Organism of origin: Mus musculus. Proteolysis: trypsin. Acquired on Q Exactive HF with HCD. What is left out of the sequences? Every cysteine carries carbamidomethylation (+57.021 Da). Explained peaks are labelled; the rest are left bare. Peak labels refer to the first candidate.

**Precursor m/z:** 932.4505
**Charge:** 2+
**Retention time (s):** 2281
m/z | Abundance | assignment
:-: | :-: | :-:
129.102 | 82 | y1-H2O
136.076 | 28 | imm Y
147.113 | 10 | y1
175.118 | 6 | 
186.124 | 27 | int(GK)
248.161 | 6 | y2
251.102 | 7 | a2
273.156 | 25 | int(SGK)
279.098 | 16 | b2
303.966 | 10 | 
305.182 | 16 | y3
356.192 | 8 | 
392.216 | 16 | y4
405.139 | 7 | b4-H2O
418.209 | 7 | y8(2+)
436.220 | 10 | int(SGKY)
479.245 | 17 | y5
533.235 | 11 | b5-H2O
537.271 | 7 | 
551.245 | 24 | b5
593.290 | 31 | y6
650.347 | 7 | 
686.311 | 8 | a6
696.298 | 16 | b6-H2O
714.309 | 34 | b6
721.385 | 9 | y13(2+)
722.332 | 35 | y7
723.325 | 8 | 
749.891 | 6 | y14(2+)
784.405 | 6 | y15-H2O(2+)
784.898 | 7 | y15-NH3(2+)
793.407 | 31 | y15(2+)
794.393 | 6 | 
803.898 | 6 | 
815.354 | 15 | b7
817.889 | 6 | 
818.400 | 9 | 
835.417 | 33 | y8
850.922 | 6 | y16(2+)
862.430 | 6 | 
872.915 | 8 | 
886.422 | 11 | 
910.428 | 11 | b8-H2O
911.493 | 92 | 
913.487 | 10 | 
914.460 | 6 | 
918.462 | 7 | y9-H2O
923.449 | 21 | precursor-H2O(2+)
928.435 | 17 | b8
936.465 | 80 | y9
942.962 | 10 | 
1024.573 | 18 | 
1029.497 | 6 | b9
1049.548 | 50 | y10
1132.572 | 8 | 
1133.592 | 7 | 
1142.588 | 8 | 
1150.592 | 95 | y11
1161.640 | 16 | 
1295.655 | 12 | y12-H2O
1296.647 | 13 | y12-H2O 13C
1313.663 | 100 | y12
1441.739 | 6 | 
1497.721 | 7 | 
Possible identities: {"YDSGKYTLTLENSSGTK": "99%"}
Modifications: none
Chemical formula: C80H126N20O31
Calculated mass: 1862.8898 Da
Explained intensity: 77%
Bonds covered: 16 of 16
Stretches of unproven order: none